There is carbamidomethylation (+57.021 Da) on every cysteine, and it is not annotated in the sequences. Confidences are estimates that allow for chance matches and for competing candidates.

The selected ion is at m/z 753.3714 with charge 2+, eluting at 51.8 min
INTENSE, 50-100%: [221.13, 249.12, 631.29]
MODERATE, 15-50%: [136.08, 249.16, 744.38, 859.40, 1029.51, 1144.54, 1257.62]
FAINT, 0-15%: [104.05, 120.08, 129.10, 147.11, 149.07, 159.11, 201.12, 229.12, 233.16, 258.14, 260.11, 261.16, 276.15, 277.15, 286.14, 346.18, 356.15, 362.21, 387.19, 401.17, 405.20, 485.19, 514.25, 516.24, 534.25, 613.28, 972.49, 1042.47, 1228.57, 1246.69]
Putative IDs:
#1 TFIDGLDLPEEEK (0.99)
Modifications: none
Elemental formula: C67H104N14O25
Calculated monoisotopic mass: 1504.7297 Da
Precursor mass error: -1.0 ppm
Matched intensity: 84%
Backbone bonds with an ion: 10 of 12
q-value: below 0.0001
Measured neutral mass: 1504.728 Da
Assigned peaks: imm(F) = 120.08, y1-H2O = 129.10, y1 = 147.11, internal-ID-CO = 201.12, a2 = 221.13, internal-ID = 229.12, internal-FI-CO = 233.16, b2 = 249.12, y2-H2O = 258.14, internal-FI = 261.16, y2 = 276.15, internal-IDG = 286.14, internal-PEE = 356.15, b3 = 362.21, y3-H2O = 387.19, internal-DGLD = 401.17, y3 = 405.20, internal-PEEE = 485.19, b5-H2O = 516.24, b5 = 534.25, y5-H2O = 613.28, y5 = 631.29, y6 = 744.38, y7 = 859.40, y9 = 1029.51, y10 = 1144.54, y11 = 1257.62

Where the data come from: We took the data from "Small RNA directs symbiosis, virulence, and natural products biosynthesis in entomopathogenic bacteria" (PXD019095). This sample is of Photorhabdus laumondii origin. Digestion protease: trypsin. Acquisition was done on Q Exactive.